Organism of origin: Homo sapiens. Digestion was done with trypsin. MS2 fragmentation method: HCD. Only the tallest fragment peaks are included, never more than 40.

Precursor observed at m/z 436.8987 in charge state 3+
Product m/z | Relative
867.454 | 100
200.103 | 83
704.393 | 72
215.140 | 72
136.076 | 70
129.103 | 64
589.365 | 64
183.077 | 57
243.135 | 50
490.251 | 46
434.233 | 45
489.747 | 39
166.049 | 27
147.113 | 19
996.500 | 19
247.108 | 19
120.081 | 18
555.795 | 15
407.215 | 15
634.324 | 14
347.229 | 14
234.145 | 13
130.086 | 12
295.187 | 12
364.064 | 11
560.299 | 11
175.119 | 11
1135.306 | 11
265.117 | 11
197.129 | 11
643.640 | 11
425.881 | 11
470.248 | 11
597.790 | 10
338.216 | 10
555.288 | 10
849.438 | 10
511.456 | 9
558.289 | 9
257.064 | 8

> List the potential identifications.
AQLEYDGGKLSK, probability 99%

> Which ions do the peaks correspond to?
y1 at 147.11, y2 at 234.15, y3 at 347.23, y6 at 589.37, y6++ at 295.19, y7 at 704.39, y8 at 867.45, y8++ at 434.23, y9 at 996.50, b2 at 200.10, y1-H2O at 129.10, y1-NH3 at 130.09, y8-H2O at 849.44, y9-H2O++ at 489.75, b2-NH3 at 183.08, internal-LE-CO at 215.14, internal-LE at 243.14, immonium Y at 136.08, y9-H2O++ 13C at 490.25

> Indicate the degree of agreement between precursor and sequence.
The expected m/z is 436.8980, making the error +1.6 ppm.

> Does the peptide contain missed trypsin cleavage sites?
1 missed: after K9.